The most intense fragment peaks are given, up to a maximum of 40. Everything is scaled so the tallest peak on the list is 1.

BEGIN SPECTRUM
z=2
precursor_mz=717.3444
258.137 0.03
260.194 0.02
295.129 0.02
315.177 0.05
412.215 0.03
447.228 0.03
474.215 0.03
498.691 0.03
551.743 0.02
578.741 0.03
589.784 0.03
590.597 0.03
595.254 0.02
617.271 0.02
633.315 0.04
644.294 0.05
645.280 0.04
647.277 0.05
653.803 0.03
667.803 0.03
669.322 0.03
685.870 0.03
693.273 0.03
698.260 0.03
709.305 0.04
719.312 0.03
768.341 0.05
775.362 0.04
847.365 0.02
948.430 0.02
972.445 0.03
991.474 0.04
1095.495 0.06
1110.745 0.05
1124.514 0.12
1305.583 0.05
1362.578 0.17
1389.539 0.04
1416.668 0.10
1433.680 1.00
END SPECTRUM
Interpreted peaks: b10 at 1124.51 | b2 at 315.18 | y11 at 1305.58 | b11²⁺ at 644.29 | y7 at 775.36 | y3 at 447.23 | y9-H2O at 972.45 | y10-NH3²⁺ at 551.74
First choice: KWEQSGAAEHYK
Estimated confidence: confident
Other candidates: none
Mods: none
Calculated mass: 1432.6735 Da
Error: +0.5 ppm
Explained intensity: 15%
Bond coverage: 6 of 11
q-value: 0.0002
Source protein: H-2 class I histocompatibility antigen, D-B alpha chain (H2-D1, P01899)
Species: Mus musculus
Measured neutral mass: 1432.674 Da

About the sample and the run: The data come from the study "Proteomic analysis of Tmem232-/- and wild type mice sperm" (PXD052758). Taxonomy: Mus musculus. Sample details: material: sperm from caudal epididymis; time: 8 weeks old; multiplexed genotypes: Tmem232 knockout and wild type. enzyme=trypsin. Mass spectrometer: timsTOF Pro. Charge deconvolution was applied to those fragments whose charge was readable.